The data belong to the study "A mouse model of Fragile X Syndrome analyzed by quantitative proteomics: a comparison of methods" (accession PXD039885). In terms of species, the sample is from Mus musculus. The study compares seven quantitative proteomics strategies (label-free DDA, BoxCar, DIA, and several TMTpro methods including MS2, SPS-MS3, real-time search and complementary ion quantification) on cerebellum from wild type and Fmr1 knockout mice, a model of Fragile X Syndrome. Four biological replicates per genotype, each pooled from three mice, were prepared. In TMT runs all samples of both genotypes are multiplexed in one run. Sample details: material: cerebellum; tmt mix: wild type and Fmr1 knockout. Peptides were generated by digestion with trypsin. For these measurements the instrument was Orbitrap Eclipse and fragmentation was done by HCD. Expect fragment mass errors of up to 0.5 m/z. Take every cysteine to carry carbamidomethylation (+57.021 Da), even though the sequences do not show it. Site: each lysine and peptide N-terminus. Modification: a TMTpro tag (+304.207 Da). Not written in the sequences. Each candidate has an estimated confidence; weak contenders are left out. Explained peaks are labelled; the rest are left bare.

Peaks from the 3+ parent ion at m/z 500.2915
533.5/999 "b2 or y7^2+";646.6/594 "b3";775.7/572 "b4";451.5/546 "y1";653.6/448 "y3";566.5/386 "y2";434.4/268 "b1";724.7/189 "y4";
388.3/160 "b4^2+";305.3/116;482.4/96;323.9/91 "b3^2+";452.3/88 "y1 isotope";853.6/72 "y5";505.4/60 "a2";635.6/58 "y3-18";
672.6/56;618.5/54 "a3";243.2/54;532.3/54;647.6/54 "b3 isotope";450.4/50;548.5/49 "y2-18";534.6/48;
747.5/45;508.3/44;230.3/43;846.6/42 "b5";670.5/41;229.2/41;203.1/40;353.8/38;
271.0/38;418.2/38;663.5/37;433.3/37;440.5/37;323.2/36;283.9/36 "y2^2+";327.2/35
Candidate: EVIEASDK - very strong
Modified residues: only the fixed ones; Chemical formula: C53[13C]14H113N11[15N]4O22; Explained intensity: 82%; Bonds covered: 6 of 7